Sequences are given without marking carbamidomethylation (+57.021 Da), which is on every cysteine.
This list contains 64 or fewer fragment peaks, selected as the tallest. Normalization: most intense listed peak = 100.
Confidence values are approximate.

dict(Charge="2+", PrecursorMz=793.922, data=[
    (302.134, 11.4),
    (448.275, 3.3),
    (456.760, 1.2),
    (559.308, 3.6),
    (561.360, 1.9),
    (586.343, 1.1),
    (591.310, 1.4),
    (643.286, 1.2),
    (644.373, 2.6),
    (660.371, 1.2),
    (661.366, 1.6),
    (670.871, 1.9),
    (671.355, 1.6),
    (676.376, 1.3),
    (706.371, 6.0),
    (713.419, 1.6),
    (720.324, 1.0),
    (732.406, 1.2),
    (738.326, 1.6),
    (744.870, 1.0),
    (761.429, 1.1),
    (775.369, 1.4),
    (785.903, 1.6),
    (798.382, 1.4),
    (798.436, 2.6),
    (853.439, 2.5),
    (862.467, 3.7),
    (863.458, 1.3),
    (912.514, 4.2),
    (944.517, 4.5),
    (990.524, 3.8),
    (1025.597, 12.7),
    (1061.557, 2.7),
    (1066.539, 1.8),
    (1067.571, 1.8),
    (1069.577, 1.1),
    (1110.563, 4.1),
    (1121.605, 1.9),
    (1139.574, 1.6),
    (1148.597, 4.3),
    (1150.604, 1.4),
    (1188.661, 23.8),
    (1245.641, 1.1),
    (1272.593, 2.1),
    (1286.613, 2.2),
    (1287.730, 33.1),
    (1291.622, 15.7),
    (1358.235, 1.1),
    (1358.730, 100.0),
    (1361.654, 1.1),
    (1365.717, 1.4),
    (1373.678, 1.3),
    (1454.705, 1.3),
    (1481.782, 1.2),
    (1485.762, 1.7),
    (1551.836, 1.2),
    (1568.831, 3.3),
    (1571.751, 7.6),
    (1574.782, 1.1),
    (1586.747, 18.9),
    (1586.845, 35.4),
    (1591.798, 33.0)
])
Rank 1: EVPLSAQWDISKK(+86.04)
Posterior probability: 0.65
Also possible: EVPLSAQWDISK(+86.04)K (0.20)
These differ only in where the modification sits.
From protein: Acetyl-coenzyme A thioesterase (Acot12, Q9DBK0)
Organism: Mus musculus
Measured neutral mass: 1585.829 Da
Fragment ions under the best match:
y11	1358.730
precursor	1586.845
y9	1148.597
y7	990.524
y6	862.467
y3	448.275
y8	1061.557
y4	561.360
y11-H2O 2+	670.871
y11-NH3 2+	671.355
b10	1139.574

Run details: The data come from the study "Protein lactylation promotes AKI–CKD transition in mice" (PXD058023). This sample is of Mus musculus origin. Sample details: material: kidney. The protease here was trypsin. The peptides were measured on timsTOF Pro. Fragment peaks have been charge-reduced to 1+ wherever their charge could be determined.